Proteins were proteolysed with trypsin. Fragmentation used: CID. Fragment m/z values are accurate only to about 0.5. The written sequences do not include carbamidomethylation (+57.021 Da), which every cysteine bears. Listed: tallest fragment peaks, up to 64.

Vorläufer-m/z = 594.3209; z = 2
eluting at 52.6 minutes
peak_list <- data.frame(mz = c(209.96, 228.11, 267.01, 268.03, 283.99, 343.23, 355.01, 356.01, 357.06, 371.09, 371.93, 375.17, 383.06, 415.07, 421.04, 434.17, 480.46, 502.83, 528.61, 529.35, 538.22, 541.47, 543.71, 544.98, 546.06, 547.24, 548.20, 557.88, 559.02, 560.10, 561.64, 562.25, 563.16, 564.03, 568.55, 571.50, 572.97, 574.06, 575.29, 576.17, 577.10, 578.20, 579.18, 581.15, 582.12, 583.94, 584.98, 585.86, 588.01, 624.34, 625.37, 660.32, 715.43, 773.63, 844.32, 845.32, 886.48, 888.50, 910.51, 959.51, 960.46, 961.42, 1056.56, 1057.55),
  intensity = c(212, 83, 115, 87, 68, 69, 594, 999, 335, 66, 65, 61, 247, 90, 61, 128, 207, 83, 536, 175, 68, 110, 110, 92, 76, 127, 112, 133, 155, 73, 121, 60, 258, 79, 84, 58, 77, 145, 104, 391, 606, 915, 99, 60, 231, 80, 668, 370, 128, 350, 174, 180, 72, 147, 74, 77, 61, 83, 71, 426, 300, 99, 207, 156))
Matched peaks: 434.17 y4, 547.24 y5 +I, 660.32 y6 +I, 773.63 y7 +L, 888.50 y8 +D, 959.51 y9 +A, 480.46 y9²⁺, 1056.56 y10 +P, 415.07 b4, 584.98 prec-H2O²⁺, 960.46 y9 M+1, 1057.55 y10 M+1
Candidate: MPADLIISAEK
Probability: 99%
Could also be: n/a
Modified residues: none; Precursor mass error: +0.4 ppm; Bond coverage: 7 of 10; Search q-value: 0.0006; Order not fixed by the main ion series: S8-K11